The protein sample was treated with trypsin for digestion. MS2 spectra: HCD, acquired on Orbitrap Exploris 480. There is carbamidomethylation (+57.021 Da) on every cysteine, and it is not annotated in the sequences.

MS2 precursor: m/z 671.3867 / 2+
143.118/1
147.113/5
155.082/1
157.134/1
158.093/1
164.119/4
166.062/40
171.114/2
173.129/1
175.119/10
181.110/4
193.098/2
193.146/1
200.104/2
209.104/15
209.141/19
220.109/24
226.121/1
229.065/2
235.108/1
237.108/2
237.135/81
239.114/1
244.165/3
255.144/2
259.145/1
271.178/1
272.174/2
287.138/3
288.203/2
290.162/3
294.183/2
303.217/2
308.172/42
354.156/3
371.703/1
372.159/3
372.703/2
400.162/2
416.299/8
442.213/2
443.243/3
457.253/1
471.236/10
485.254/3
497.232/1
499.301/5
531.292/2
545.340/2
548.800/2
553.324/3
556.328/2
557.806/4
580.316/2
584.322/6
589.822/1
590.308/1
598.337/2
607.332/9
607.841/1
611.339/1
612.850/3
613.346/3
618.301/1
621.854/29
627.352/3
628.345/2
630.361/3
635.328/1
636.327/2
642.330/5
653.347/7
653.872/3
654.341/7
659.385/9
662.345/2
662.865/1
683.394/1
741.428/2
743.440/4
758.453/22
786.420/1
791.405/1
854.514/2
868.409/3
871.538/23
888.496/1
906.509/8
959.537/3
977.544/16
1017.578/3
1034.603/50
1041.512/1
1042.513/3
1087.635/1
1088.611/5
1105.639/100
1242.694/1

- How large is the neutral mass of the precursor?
  Mass (neutral) 1340.759 Da, computed as (m/z − 1.00728) × 2.

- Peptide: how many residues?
  Its length is 11 residues.

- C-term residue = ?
  K, that is, lysine.

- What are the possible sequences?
  VHAYIVNELRK
Certainty: confident, 99%

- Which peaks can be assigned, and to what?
  - 1105.639: y9
- 237.135: b2
- 1034.603: y8
- 308.172: b3
- 621.854: y10(2+)
- 871.538: y7
- 758.453: y6
- 209.141: a2
- 209.104: int. HA
- 471.236: b4
- 659.385: y5
- 416.299: y3
- 584.322: b5
- 1088.611: y9-17
- 147.113: y1
- 181.110: int. HA-28
- 613.346: y10-17(2+)
- 443.243: a4
- 1017.578: y8-17
- 485.254: int. HAYI
- 612.850: y10-18(2+)
- 290.162: b3-18
- 553.324: y9(2+)
- 598.337: b10(2+)
- 303.217: y2
- 556.328: a5
- 545.340: y4
- 741.428: y6-17
- 854.514: y7-17
- 235.108: int. AY
- 683.394: b6
- 1087.635: y9-18
- 589.822: b10-17(2+)
- 1242.694: y10

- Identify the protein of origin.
  Achaete scute target 1 (A0A8R2G8Y0), residues 303 to 313; the same sequence is also encoded elsewhere (other genes: 1).

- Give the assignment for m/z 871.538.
  At m/z 871.538 the ion is y7, which denotes the last 7 residues (IVNELRK), charge 1+.